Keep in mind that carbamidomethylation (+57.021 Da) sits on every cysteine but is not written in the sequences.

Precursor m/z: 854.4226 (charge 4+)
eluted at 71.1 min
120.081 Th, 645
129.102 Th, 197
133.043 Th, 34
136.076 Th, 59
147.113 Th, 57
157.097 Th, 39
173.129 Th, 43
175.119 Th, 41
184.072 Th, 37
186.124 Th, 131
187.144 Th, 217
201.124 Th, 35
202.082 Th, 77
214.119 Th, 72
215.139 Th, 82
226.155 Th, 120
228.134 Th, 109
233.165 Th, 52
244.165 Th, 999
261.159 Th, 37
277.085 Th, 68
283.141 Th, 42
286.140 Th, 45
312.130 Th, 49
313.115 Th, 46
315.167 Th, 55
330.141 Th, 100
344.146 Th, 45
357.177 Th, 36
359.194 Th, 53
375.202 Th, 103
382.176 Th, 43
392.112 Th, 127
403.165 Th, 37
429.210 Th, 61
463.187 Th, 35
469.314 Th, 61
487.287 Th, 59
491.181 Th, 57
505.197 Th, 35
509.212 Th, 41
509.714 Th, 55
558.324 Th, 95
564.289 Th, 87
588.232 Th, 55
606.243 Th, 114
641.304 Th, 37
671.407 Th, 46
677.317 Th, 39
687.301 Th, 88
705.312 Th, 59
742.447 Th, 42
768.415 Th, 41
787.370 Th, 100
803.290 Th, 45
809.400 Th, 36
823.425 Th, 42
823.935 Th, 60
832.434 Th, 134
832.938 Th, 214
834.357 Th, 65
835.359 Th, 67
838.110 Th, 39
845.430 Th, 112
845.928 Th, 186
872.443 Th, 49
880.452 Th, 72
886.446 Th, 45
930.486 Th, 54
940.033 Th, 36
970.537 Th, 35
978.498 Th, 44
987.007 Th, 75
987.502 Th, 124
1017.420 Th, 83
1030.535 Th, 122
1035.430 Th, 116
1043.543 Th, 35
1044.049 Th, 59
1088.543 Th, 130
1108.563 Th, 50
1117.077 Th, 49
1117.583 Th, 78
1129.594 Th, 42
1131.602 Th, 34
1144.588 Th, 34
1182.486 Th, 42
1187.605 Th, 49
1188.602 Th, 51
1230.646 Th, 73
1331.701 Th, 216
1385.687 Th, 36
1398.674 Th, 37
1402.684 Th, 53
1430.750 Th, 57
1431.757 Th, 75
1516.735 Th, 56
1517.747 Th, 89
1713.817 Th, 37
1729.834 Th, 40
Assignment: TLM(ox)EDVENSFFLNVNSQVTTVCQALAKDPK [99%]
Molecular formula: C147H236N38O51S2
Precursor mass error: +3.8 ppm
Bonds covered: 22 of 29
From protein: Palmitoyl-protein thioesterase 1 (PPT1, P50897)
Residues the ladder does not order: T1-L2, M3-D5, N8-S9, N13-V14, S16-Q17, C22-Q23
Fragment annotation:
ion	m/z
imm(F)	120.08
y1-H2O	129.10
imm(C(cam))	133.04
y1	147.11
internal-VT-CO	173.13
internal-NS-H2O	184.07
internal-NV-CO	186.12
a2	187.14
internal-VT	201.12
internal-NS	202.08
internal-NV	214.12
b2	215.14
y2-H2O	226.16
internal-LN	228.13
internal-FL-CO	233.17
y2	244.17
internal-FL	261.16
internal-M(ox)E	277.09
internal-NSQ-H2O	312.13
internal-SQV	315.17
internal-NSQ	330.14
internal-EDV	344.15
y3	359.19
internal-FLN	375.20
internal-SFF	382.18
internal-M(ox)ED	392.11
internal-VNSQ	429.21
y4	487.29
internal-M(ox)EDV	491.18
internal-LM(ox)ED	505.20
y5	558.32
b5-H2O	588.23
b5	606.24
y6	671.41
a6	677.32
b6-H2O	687.30
b6	705.31
y7	742.45
y15²⁺	823.43
b7	834.36
b7 iso1	835.36
y16²⁺	880.45
y18-NH3²⁺	978.50
y18²⁺	987.01
y18²⁺ iso1	987.50
b9-H2O	1017.42
y9	1030.54
b9	1035.43
y19²⁺	1043.54
y19²⁺ iso1	1044.05
y20-NH3²⁺	1108.56
y20²⁺	1117.08
y20²⁺ iso1	1117.58
y10	1129.59
b10	1182.49
y11	1230.65
y12	1331.70
y13	1430.75
y13 iso1	1431.76

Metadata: Taxonomy: Homo sapiens. Conditions of this sample: clinical group: histologically normal; time: fetal; material: testis; extract: basic reversed-phase peptide fractionation; method: basic reversed-phase fractionation, LTQ Orbitrap Elite; fraction: 19. Enzyme used for proteolysis: trypsin. Dissociation method: HCD.